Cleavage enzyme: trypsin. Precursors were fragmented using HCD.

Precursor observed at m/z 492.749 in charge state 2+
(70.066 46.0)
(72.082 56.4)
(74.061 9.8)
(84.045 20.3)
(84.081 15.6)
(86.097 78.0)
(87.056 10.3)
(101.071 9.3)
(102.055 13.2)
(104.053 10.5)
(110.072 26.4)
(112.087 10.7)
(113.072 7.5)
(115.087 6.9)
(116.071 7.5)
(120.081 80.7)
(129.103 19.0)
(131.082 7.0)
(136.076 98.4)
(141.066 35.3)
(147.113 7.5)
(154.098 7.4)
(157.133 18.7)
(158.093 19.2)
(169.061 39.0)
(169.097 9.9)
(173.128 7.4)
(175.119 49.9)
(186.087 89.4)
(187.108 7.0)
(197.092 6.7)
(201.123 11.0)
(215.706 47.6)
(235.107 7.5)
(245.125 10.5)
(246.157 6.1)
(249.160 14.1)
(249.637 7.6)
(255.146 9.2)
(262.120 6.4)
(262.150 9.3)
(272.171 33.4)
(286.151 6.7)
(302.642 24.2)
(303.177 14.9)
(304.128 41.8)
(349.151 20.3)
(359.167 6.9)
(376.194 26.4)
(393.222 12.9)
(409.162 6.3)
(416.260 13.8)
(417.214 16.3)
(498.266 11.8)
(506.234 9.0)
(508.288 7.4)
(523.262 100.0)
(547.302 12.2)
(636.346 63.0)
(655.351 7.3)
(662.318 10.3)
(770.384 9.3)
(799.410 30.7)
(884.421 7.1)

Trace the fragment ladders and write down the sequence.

The precursor appears at m/z 492.749 with charge 2+; its neutral mass is 983.483 Da.

Series: y; read from: C-terminus; start: water plus a proton (19.018):
y1 175.119: +156.101 = R
y2 262.150: +87.031 = S
y3 376.194: +114.044 = N
y4 523.262: +147.068 = F
y5 636.346: +113.084 = L/I
y6 799.410: +163.064 = Y
From: last y ion; to: whole peptide (MH+); difference: 185.08 = possibly A + N, or G + Q

We read the b series from the N-terminus, starting from a proton (1.007):
b2 186.087: +185.080 = possibly A + N, or G + Q
b3 349.151: +163.064 = Y

The steps fix <gap 185.080>YLFNSR, where a mass stands for residues that they leave open. I and L are not distinguished.

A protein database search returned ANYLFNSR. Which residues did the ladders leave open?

185.080: AN, 185.080 by calculation
The peptide's calculated mass is 983.482 Da.

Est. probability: 0.99
Peak identities:
- 86.097: Imm-L/I
- 87.056: Imm-N
- 112.087: Imm-R-NH3
- 120.081: Imm-F
- 136.076: Imm-Y
- 158.093: a2
- 169.061: b2-NH3
- 175.119: y1
- 186.087: b2
- 245.125: y2-NH3
- 262.120: internal FN
- 262.150: y2
- 349.151: b3
- 359.167: y3-NH3
- 376.194: y3
- 506.234: y4-NH3
- 523.262: y4
- 636.346: y5
- 799.410: y6